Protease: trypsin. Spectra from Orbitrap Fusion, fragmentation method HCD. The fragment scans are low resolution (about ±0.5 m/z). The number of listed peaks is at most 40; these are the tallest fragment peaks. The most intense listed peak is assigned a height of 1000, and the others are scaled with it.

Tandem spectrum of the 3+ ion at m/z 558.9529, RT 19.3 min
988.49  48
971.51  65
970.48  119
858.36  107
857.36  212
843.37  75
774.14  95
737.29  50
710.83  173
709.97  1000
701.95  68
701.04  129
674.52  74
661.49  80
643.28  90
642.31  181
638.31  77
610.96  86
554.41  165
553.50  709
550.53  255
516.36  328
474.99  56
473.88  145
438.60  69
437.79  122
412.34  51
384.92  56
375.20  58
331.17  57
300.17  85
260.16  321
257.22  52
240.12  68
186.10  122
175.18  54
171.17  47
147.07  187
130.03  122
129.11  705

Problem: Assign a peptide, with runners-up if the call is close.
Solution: AGKPTASDDTSKPFPR
Assignment confidence: 0.99

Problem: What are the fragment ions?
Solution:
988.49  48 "?"
971.51  65 "?"
970.48  119 "?"
858.36  107 "?"
857.36  212 "?"
843.37  75 "b9"
774.14  95 "y14++"
737.29  50 "?"
710.83  173 "?"
709.97  1000 "y13++"
701.95  68 "?"
701.04  129 "y13-H2O++"
674.52  74 "?"
661.49  80 "y12++"
643.28  90 "?"
642.31  181 "?"
638.31  77 "?"
610.96  86 "y11++"
554.41  165 "?"
553.50  709 "?"
550.53  255 "?"
516.36  328 "y4"
474.99  56 "?"
473.88  145 "y13+++"
438.60  69 "?"
437.79  122 "?"
412.34  51 "?"
384.92  56 "?"
375.20  58 "?"
331.17  57 "?"
300.17  85 "?"
260.16  321 "?"
257.22  52 "b3"
240.12  68 "b3-NH3"
186.10  122 "?"
175.18  54 "y1"
171.17  47 "?"
147.07  187 "?"
130.03  122 "?"
129.11  705 "b2"